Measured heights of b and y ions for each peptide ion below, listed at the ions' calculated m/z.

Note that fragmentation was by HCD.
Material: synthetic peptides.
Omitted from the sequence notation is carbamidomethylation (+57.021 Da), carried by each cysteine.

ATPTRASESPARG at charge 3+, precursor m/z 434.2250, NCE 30
173.092,100 "b2";
200.619,40 "y4^2";
244.135,20 "y5^2";
303.178,20 "y3";
371.193,30 "b4";
400.230,100 "y4";
465.741,10 "y9^2";
487.262,60 "y5";
516.265,150 "y10^2";
564.791,999 "y11^2";
615.315,10 "y12^2";
774.374,10 "y8"

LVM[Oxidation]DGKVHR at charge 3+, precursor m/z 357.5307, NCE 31
175.119,609 "y1";
206.127,60 "y3^2";
213.160,150 "b2";
298.685,400 "y5^2";
312.178,609 "y2";
356.198,290 "y6^2";
411.246,809 "y3";
429.716,999 "y7^2";
479.250,529 "y8^2";
539.341,110 "y4";
596.363,579 "y5";
711.390,729 "y6";
858.425,60 "y7"

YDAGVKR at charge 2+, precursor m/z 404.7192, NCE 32
175.119,719 "y1";
230.156,90 "y4^2";
265.674,260 "y5^2";
279.098,350 "b2";
303.214,140 "y2";
323.188,100 "y6^2";
402.282,100 "y3";
459.304,440 "y4";
530.341,969 "y5";
645.368,999 "y6"

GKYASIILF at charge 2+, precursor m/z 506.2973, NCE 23
166.086,939 "y1";
186.124,80 "b2";
279.170,709 "y2";
349.187,10 "b3";
367.216,150 "b7^2";
392.254,80 "y3";
420.224,120 "b4";
423.758,150 "b8^2";
505.338,10 "y4";
507.256,40 "b5";
592.370,30 "y5";
620.340,280 "b6";
733.424,999 "b7";
826.471,10 "y7";
846.508,609 "b8"

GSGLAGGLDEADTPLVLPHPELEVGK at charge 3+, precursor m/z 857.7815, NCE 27
145.061,20 "b2";
147.113,40 "y1";
202.082,150 "b3";
204.134,160 "y2";
303.203,160 "y3";
315.166,360 "b4";
386.203,490 "b5";
432.245,50 "y4";
443.225,140 "b6";
454.745,70 "y8^2";
500.246,80 "b7";
503.272,280 "y9^2";
545.329,50 "y5";
559.814,240 "y10^2";
609.348,60 "y11^2";
613.330,160 "b8";
665.890,20 "y12^2";
674.372,10 "y6";
714.417,440 "y13^2";
728.357,110 "b9";
764.940,300 "y14^2";
771.425,430 "y7";
822.454,210 "y15^2";
857.972,290 "y16^2";
900.960,20 "b19^2";
908.484,80 "y8";
922.494,220 "y17^2";
928.437,30 "b11";
980.007,589 "y18^2";
1005.536,949 "y9";
1036.549,180 "y19^2";
1043.464,60 "b12";
1065.060,310 "y20^2";
1070.550,10 "b22^2";
1093.571,999 "y21^2";
1118.620,400 "y10";
1129.089,619 "y22^2";
1135.071,20 "b23^2";
1144.512,100 "b13";
1184.605,10 "b24^2";
1185.631,20 "y23^2";
1214.142,20 "y24^2";
1217.689,110 "y11";
1330.773,30 "y12";
1354.649,70 "b15";
1427.826,310 "y13";
1453.717,40 "b16";
1528.873,80 "y14";
1566.801,20 "b17";
1643.900,20 "y15";
1714.937,20 "y16"

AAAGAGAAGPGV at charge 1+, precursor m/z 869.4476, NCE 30
271.140,230 "b4";
272.160,819 "y3";
329.182,509 "y4";
342.177,170 "b5";
399.199,549 "b6";
400.219,320 "y5";
470.236,999 "b7";
471.256,200 "y6";
528.278,190 "y7";
541.273,539 "b8";
598.294,330 "b9";
656.336,180 "y9";
727.373,120 "y10"

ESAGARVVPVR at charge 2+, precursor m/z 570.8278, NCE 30
175.119,999 "y1";
217.082,60 "b2";
288.119,20 "b3";
345.140,10 "b4";
363.243,20 "y6^2";
371.240,310 "y3";
385.711,40 "b8^2";
427.272,30 "y8^2";
434.238,60 "b9^2";
462.791,40 "y9^2";
470.309,80 "y4";
506.307,639 "y10^2";
569.377,160 "y5";
572.279,60 "b6";
671.347,40 "b7";
770.416,220 "b8";
966.537,330 "b10"

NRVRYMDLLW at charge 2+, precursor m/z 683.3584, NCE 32
205.097,220 "y1";
271.151,20 "b2";
318.181,90 "y2";
410.716,30 "b6^2";
468.229,999 "b7^2";
524.771,200 "b8^2";
526.321,20 "b4";
581.313,290 "b9^2";
935.452,20 "b7";
1048.536,20 "b8";
1095.566,50 "y8"

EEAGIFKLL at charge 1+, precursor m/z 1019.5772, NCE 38
245.186,73 "y2";
259.092,581 "b2";
330.130,309 "b3";
373.281,309 "y3";
387.151,999 "b4";
500.235,272 "b5";
520.349,73 "y4";
888.483,164 "b8"

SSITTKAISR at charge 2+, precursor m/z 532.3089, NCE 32
175.071,110 "b2";
175.119,50 "y1";
262.151,50 "y2";
287.687,40 "y5^2";
288.155,60 "b3";
338.211,50 "y6^2";
375.235,90 "y3";
388.735,400 "y7^2";
389.203,60 "b4";
445.277,340 "y8^2";
446.272,370 "y4";
488.793,200 "y9^2";
574.367,380 "y5";
675.415,579 "y6";
689.383,40 "b7";
776.462,999 "y7";
802.467,20 "b8";
889.547,160 "y8"

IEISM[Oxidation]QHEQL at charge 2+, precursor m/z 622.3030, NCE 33
132.102,30 "y1";
243.134,999 "b2";
260.160,20 "y2";
356.218,30 "b3";
444.698,30 "y7^2";
492.726,20 "b8^2";
501.240,20 "y8^2";
526.262,220 "y4";
556.756,10 "b9^2";
654.321,70 "y5";
801.356,100 "y6";
855.403,10 "b7";
888.388,480 "y7";
984.445,80 "b8";
1001.472,350 "y8";
1112.504,50 "b9";
1130.515,120 "y9"

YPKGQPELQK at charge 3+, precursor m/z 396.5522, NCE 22
147.113,40 "y1";
261.123,10 "b2";
275.171,20 "y2";
287.653,30 "b5^2";
307.679,290 "y5^2";
336.179,30 "b6^2";
388.255,110 "y3";
400.701,50 "b7^2";
446.240,20 "b4";
457.243,20 "b8^2";
464.267,90 "y8^2";
512.793,999 "y9^2";
517.298,50 "y4";
574.298,120 "b5";
614.351,180 "y5";
799.431,50 "y7"

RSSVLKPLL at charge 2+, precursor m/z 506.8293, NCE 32
132.102,30 "y1";
245.186,70 "y2";
342.239,340 "y3";
384.740,280 "b7^2";
430.241,50 "b4";
441.282,270 "b8^2";
470.334,30 "y4";
543.325,240 "b5";
671.420,999 "b6"

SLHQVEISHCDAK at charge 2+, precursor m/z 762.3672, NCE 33
147.113,110 "y1";
218.150,260 "y2";
333.177,100 "y3";
338.182,889 "b3";
466.241,549 "b4";
493.208,330 "y4";
565.309,300 "b5";
593.780,50 "y10^2";
630.266,280 "y5";
653.796,230 "b11^2";
662.309,999 "y11^2";
689.314,120 "b12^2";
694.352,280 "b6";
717.298,480 "y6";
718.851,60 "y12^2";
807.436,100 "b7";
830.383,260 "y7";
894.468,90 "b8";
959.425,509 "y8";
1031.527,50 "b9";
1058.494,939 "y9";
1186.552,549 "y10";
1306.584,50 "b11";
1323.611,70 "y11"